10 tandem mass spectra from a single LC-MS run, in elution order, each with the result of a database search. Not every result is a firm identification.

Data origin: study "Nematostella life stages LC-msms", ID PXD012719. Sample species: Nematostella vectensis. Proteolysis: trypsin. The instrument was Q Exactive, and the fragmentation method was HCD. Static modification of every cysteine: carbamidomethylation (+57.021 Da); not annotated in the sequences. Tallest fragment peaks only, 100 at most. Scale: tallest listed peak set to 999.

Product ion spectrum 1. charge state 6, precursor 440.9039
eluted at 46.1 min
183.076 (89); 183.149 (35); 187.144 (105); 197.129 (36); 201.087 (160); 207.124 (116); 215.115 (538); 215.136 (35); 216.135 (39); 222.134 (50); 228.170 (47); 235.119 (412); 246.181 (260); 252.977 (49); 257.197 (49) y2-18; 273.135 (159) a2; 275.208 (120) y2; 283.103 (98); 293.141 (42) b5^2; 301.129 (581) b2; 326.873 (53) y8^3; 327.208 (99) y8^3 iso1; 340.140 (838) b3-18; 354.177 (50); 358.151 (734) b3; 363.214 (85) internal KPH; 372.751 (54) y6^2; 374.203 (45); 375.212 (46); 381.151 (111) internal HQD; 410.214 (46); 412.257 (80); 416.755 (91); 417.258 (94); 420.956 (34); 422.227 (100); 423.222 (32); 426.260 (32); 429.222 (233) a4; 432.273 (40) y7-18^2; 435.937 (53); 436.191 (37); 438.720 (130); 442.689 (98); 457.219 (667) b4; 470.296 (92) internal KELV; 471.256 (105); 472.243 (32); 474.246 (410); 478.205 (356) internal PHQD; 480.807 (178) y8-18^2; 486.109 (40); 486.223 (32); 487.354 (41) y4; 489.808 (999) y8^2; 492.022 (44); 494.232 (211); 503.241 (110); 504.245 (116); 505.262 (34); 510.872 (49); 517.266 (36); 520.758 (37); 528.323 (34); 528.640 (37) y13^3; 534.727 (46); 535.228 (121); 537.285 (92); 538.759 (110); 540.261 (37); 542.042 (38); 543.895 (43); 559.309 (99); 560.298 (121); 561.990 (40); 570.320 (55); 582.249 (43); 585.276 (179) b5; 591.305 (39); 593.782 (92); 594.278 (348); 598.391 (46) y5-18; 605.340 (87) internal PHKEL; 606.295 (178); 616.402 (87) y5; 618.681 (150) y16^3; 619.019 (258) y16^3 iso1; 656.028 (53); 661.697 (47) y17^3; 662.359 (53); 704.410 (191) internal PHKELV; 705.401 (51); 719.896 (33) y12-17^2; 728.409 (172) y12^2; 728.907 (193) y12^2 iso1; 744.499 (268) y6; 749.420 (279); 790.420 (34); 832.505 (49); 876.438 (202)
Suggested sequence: HYGVQAEGNVKPHQDPHKELVKK via the M+2 peak
Conf.: 0.90
Runners-up: HYGVQAEGN(deam)VKPHQDPHKELVKK via the M+1 peak - 0.05
The extra dalton could be deamidation or an isotope peak.
Elemental formula: C117H184N36O34 | Bond coverage: 13 of 22 | Measured neutral mass: 2639.380 Da (M+2 peak) | Residues the ladder does not order: H1-Y2, G8-V10, P12-D15, P16-H17, L20-V21

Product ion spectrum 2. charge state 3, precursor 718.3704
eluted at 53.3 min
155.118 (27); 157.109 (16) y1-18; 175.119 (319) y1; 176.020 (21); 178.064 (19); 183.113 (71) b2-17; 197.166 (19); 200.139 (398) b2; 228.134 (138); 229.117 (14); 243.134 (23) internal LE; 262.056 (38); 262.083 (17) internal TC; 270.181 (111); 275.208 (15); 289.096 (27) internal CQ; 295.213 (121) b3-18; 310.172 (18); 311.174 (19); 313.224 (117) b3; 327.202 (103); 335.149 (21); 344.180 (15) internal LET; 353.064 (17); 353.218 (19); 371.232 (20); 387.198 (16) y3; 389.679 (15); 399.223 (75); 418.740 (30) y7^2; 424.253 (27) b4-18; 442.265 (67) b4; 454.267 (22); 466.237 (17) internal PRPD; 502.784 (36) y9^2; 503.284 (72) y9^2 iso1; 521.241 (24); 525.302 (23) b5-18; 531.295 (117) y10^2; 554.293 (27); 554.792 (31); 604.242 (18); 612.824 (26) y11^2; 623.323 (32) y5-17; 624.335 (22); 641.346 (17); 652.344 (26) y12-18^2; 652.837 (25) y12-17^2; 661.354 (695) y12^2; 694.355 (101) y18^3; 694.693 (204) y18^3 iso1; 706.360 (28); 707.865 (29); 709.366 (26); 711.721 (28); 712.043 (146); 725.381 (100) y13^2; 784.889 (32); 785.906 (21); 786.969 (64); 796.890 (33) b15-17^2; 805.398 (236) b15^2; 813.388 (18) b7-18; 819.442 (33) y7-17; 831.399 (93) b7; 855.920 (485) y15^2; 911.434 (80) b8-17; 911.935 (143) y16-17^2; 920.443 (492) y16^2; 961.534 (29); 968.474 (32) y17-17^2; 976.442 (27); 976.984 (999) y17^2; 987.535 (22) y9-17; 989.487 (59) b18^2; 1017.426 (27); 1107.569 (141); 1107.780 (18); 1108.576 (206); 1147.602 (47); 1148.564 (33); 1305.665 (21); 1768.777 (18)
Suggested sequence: AKLETCQPYGPAPVPRPDR via the M+1 peak
Conf.: 0.99
Runners-up: -
Elemental formula: C94H150N28O28S | Bond coverage: 13 of 18 | Measured neutral mass: 2152.089 Da (M+1 peak) | Residues the ladder does not order: T5-C6, P11-A12, P13-P15, P17-D18

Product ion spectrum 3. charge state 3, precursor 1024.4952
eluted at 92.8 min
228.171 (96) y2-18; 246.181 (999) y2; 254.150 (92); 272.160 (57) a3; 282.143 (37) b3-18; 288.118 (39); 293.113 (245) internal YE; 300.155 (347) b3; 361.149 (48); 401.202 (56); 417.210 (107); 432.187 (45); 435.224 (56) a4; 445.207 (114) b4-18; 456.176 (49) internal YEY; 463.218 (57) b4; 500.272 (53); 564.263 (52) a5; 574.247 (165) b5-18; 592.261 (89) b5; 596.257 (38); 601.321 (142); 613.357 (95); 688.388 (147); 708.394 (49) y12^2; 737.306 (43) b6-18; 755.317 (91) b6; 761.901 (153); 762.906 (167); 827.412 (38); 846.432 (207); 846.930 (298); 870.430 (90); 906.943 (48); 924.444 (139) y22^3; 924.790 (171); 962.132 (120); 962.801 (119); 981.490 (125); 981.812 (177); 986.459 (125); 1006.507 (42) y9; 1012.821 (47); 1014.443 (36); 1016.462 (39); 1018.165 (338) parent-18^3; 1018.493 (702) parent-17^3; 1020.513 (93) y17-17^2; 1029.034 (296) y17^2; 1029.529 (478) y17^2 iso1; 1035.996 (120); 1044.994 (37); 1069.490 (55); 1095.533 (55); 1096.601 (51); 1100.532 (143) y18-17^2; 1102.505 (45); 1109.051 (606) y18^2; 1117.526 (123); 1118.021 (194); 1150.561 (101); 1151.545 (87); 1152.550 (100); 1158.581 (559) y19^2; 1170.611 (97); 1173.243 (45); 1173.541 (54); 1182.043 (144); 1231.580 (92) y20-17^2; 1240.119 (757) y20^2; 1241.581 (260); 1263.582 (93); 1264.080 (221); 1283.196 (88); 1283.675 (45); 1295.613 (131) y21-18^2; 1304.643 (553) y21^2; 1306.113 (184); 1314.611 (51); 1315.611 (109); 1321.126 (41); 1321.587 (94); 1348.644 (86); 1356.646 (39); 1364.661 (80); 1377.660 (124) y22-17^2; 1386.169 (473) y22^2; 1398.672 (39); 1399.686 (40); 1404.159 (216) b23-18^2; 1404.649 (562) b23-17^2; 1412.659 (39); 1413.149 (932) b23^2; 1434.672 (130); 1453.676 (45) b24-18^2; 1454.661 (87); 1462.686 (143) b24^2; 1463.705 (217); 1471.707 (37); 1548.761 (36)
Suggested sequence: EGLYEYVCPTWQERPRPQIGSYDVK via the M+1 peak
Conf.: 0.90
Runners-up: -
Elemental formula: C138H204N36O42S | Bond coverage: 10 of 24 | Measured neutral mass: 3070.464 Da (M+1 peak) | Residues the ladder does not order: E1-L3, P9-E13, R14-R16, P17-D23

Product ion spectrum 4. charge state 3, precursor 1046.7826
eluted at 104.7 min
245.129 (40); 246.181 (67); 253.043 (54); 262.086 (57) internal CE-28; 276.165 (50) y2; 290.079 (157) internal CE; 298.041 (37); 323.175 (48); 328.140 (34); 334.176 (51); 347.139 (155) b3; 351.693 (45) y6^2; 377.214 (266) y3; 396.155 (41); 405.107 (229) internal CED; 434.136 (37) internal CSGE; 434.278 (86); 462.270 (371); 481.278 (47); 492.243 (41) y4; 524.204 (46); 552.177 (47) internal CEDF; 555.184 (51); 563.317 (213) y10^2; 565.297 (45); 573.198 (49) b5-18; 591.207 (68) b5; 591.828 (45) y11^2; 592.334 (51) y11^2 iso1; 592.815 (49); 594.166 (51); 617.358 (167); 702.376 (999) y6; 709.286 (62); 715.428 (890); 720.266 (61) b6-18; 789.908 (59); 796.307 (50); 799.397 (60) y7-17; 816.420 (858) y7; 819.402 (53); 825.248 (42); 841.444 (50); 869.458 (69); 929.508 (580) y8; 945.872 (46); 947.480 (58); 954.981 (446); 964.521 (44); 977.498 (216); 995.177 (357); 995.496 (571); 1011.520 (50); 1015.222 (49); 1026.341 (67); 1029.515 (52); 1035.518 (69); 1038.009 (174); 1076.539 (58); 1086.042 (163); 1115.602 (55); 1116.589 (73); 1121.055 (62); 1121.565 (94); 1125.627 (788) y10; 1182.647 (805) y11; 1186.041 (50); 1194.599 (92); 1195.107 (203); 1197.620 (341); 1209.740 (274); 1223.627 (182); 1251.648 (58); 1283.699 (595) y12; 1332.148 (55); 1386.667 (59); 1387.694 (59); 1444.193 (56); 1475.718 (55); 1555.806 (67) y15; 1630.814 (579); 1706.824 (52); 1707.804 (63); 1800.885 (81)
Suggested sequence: SVCEDFCCSGESYSNATGPVLNPLDTTR via the M+2 peak
Conf.: 0.90
Runners-up: -
Elemental formula: C128H198N36O50S3 | Bond coverage: 12 of 27 | Measured neutral mass: 3137.326 Da (M+2 peak) | Residues the ladder does not order: S1-C3, E4-D5, F6-Y13, S14-A16, P19-V20, P23-L24, T27-R28

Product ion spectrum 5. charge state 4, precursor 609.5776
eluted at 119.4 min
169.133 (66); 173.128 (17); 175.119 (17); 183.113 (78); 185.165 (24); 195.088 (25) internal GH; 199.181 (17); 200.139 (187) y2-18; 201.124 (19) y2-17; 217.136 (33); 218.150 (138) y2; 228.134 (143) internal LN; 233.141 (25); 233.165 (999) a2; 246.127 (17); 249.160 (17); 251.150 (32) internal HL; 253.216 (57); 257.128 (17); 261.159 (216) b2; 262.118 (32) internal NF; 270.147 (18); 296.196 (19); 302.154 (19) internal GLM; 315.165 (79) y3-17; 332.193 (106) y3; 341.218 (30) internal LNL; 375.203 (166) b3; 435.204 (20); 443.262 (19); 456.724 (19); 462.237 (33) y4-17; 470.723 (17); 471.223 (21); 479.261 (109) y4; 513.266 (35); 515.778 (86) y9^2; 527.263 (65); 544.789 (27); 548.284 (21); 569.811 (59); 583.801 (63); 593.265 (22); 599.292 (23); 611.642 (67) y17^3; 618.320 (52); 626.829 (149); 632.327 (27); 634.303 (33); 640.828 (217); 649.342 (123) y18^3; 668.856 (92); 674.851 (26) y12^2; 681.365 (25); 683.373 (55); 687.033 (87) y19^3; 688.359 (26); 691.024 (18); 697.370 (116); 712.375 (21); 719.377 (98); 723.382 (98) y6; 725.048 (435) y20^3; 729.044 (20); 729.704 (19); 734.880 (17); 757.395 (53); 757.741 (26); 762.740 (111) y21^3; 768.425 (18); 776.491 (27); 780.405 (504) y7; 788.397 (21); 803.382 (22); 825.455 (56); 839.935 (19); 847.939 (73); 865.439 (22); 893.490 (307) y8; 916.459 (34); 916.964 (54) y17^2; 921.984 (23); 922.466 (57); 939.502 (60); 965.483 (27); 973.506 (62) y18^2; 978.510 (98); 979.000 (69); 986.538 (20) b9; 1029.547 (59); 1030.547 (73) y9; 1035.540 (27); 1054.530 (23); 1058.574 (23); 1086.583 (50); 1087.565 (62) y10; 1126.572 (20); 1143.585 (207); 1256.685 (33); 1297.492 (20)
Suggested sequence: FLNLIGRDGVNFGHLGLMFNAK via the M+2 peak
Conf.: 0.99
Runners-up: -
Elemental formula: C112H173N31O28S | Bond coverage: 15 of 21 | Measured neutral mass: 2434.281 Da (M+2 peak) | Residues the ladder does not order: G6-G9, N11-F12, L17-M18, A21-K22

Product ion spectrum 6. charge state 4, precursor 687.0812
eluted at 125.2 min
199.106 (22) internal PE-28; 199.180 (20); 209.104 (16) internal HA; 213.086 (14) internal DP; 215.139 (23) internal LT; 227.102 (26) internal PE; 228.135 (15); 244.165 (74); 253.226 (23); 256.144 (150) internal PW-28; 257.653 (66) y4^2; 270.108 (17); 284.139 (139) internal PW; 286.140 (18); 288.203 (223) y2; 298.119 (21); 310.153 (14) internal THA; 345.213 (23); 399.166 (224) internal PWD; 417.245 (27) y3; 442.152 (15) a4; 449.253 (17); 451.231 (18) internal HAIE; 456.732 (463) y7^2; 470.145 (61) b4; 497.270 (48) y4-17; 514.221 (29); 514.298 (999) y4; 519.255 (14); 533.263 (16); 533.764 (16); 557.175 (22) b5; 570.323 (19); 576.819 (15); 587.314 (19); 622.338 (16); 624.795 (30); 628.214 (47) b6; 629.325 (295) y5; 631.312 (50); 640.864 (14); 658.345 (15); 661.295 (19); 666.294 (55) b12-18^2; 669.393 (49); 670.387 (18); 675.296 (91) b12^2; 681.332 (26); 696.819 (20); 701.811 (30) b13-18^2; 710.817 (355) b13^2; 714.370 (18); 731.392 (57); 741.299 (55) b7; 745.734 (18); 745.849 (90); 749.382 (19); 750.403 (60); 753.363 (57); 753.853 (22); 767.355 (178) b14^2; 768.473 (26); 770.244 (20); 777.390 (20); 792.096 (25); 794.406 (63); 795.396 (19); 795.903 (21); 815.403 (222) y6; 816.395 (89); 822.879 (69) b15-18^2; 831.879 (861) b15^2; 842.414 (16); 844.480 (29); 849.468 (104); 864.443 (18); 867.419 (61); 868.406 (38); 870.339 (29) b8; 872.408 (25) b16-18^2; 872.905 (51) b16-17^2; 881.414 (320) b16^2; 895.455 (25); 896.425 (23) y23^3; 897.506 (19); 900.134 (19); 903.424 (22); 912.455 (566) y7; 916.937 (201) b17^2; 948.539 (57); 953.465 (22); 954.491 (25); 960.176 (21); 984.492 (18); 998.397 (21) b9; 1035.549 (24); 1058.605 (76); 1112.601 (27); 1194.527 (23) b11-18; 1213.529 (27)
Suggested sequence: GDCHSAIEQLTHAIEVAPWDPELR via the M+1 peak
Conf.: 0.99
Runners-up: -
Elemental formula: C119H182N34O39S | Bond coverage: 18 of 23 | Measured neutral mass: 2744.296 Da (M+1 peak) | Residues the ladder does not order: D2-H4, L10-H12, L23-R24

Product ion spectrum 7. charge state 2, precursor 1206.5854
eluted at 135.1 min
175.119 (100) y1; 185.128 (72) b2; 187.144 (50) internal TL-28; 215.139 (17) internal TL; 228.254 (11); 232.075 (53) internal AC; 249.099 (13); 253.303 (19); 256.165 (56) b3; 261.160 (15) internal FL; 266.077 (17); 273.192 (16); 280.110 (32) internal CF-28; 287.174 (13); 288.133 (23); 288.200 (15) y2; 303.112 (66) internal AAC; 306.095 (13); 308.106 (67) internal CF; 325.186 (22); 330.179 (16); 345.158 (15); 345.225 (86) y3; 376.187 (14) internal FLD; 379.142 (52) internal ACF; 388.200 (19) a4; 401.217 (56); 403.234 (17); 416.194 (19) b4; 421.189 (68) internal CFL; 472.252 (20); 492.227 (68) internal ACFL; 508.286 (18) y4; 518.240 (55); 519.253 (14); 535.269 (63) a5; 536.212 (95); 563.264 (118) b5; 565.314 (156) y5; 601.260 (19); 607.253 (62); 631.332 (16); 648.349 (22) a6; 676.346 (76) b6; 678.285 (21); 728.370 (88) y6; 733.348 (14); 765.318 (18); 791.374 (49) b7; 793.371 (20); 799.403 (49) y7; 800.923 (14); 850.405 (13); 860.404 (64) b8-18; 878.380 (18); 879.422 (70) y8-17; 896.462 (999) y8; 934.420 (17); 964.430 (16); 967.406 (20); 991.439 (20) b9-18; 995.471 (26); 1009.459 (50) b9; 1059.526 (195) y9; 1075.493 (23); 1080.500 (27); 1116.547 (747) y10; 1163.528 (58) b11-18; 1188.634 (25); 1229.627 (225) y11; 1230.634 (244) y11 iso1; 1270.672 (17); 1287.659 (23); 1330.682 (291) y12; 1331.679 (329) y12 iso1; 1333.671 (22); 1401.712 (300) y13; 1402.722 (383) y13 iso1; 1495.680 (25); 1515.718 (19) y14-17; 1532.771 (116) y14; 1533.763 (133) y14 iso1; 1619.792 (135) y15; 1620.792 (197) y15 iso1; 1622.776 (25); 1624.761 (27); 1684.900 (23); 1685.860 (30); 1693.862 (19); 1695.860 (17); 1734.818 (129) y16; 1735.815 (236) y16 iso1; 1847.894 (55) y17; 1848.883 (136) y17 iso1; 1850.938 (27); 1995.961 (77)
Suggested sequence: LAACFLDSMATLGYPAYGYGIR via the M+2 peak
Conf.: 0.99
Runners-up: -
Elemental formula: C110H164N26O31S2 | Bond coverage: 20 of 21 | Measured neutral mass: 2411.156 Da (M+2 peak) | Residues the ladder does not order: L1-A2

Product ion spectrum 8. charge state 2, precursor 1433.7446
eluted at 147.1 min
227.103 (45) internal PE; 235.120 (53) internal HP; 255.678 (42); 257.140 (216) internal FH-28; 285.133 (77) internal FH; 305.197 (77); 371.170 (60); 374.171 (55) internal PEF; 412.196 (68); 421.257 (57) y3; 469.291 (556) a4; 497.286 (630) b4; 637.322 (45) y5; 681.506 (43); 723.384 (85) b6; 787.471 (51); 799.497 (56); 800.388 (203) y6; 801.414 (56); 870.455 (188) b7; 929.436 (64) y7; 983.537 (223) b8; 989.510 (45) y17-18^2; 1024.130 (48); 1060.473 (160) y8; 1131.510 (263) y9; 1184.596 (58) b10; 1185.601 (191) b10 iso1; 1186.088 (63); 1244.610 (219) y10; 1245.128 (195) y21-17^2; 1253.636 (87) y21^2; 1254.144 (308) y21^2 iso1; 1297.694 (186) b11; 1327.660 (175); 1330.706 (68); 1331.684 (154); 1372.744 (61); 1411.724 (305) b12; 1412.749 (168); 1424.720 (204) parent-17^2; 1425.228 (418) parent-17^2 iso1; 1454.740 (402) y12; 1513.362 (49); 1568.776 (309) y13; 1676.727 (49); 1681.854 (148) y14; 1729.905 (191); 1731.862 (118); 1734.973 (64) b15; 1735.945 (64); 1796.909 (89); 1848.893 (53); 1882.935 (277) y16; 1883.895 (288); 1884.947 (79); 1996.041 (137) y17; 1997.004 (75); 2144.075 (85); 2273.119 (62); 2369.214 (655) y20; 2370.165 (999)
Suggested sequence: IVFHPEFLSNINPLLAMEYSEFVR via the M+1 peak
Conf.: 0.85
Runners-up: IVFHPEFLSN(deam)INPLLAMEYSEFVR - 0.15
The extra dalton could be deamidation or an isotope peak.
Elemental formula: C135H201N31O36S | Bond coverage: 15 of 23 | Measured neutral mass: 2865.475 Da (M+1 peak) | Residues the ladder does not order: I1-F3, P5-E6, S9-N10, P13-L14, S20-E21, F22-R24

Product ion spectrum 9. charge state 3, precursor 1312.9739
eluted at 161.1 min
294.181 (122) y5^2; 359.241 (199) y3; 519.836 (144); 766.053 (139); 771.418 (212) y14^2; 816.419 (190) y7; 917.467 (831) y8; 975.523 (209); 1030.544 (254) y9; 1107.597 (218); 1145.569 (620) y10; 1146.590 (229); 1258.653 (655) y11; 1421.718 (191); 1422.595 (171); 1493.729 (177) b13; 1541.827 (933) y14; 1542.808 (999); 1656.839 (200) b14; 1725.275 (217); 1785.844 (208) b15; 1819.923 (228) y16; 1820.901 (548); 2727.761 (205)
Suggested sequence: ISPFSYGLQICQVYESGSVYDPSVLDITNDDILAR via the M+2 peak
Conf.: 0.90
Runners-up: -
Elemental formula: C175H268N42O59S | Bond coverage: 12 of 34 | Measured neutral mass: 3935.900 Da (M+2 peak) | Residues the ladder does not order: I1-V13, S16-V19, Y20-D21, P22-V24, N29-D30, D31-I32, L33-R35

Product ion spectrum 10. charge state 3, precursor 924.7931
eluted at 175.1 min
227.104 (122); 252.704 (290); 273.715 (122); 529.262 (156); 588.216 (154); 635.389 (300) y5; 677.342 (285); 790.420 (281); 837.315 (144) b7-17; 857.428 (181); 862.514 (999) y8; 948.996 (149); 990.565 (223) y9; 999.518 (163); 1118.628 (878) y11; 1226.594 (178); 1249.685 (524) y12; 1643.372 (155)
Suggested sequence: GDFNYAWPTAEVAVMGAQGAVSIIFR via the M+2 peak
Conf.: 0.55
Runners-up: GDFN(deam)YAWPTAEVAVMGAQGAVSIIFR via the M+1 peak - 0.05
The extra dalton could be deamidation or an isotope peak.
Measured neutral mass: 2771.357 Da (M+2 peak)